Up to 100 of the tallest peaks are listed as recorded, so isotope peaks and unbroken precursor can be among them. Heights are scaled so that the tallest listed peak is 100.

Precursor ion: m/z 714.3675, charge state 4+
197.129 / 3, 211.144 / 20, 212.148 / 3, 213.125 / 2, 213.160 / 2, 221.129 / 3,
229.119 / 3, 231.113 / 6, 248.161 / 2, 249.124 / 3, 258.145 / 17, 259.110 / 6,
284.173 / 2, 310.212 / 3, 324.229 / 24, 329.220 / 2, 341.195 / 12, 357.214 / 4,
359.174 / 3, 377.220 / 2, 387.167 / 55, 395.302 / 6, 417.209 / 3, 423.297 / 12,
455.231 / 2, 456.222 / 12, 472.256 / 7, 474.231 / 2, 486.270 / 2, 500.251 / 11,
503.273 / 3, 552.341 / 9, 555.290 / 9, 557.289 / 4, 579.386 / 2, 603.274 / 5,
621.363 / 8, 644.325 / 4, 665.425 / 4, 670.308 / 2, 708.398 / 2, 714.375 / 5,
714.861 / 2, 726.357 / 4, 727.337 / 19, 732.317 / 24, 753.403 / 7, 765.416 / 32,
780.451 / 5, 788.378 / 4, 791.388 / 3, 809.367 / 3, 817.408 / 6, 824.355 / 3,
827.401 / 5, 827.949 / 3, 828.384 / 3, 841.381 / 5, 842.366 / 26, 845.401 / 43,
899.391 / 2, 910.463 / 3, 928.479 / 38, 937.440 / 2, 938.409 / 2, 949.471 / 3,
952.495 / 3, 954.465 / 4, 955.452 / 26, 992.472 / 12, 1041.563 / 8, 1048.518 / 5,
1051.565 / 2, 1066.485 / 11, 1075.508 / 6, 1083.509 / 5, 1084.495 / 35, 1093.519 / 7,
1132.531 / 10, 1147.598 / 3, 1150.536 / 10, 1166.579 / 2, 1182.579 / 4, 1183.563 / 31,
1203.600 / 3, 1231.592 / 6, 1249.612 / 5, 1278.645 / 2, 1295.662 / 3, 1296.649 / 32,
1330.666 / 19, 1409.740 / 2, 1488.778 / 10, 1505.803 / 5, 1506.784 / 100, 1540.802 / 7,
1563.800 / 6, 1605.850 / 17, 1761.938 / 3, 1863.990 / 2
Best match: unassigned

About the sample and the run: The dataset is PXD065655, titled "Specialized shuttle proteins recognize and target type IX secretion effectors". This one is from Flavobacterium johnsoniae. The sample: strain: CJ1827 (streptomycin-resistant derivative of ATCC 17061); material: cell lysate; medium: Casitone Yeast Extract (CYE); extract: anti-GFP co-immunoprecipitation after DSSO cross-linking. Proteins were subjected to digestion with trypsin. Note that the instrument was Q Exactive Plus. Fragments with a clear isotope pattern were recalculated as singly charged ions.